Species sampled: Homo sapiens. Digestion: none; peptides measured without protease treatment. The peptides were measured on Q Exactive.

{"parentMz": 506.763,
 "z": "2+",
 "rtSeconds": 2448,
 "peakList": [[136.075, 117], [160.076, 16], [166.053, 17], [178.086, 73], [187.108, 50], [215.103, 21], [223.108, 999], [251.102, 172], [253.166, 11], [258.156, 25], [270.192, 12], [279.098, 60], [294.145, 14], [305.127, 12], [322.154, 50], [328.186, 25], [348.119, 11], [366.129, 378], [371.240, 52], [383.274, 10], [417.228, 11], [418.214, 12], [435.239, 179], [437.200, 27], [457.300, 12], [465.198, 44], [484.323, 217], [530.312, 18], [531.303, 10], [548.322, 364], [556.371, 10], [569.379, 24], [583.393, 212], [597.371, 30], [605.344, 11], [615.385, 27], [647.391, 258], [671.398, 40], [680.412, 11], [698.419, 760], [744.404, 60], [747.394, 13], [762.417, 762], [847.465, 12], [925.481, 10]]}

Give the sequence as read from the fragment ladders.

From precursor m/z 506.763 and charge 2+, the neutral mass comes to 1011.511 Da.

y ions read from the C-terminal end; the starting point is water plus a proton (19.018):
y1 166.053: +147.035 = M(+15.99)
y2 322.154: +156.101 = R
y3 435.239: +113.085 = L/I
y4 548.322: +113.083 = L/I
y5 647.391: +99.069 = V
y6 762.417: +115.026 = D
y7 925.481: +163.064 = Y
Subtracting the last y ion from MH+: 87.04 = S

Beginning at a proton (1.007), read the b ions from the N-terminus:
b2 251.102: +250.095 = possibly C + F, or S + Y (order not shown)
b3 366.129: +115.027 = D
b4 465.198: +99.069 = V
b ion 847.465: +382.267 = unidentified residues
MH+ less water exceeds the last b ion by 147.04, corresponding to M(+15.99)

It matches SYDVIIRM[+15.9949], which is 1011.506 Da by calculation. Caveat: nothing in these steps tells L from I.

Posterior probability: 0.99
Peak assignments:
* 136.075 = immonium Y
* 166.053 = y1
* 187.108 = DV-CO internal
* 215.103 = DV internal
* 223.108 = a2
* 251.102 = b2
* 258.156 = y2-CH4SO
* 270.192 = IR internal
* 279.098 = YD internal
* 305.127 = y2-NH3
* 322.154 = y2
* 328.186 = DVI internal
* 348.119 = b3-H2O
* 366.129 = b3
* 371.240 = y3-CH4SO
* 383.274 = IIR internal
* 417.228 = y3-H2O
* 418.214 = y3-NH3
* 435.239 = y3
* 437.200 = a4
* 465.198 = b4
* 484.323 = y4-CH4SO
* 530.312 = y4-H2O
* 548.322 = y4
* 583.393 = y5-CH4SO
* 647.391 = y5
* 698.419 = y6-CH4SO
* 744.404 = y6-H2O
* 762.417 = y6
* 847.465 = b7
* 925.481 = y7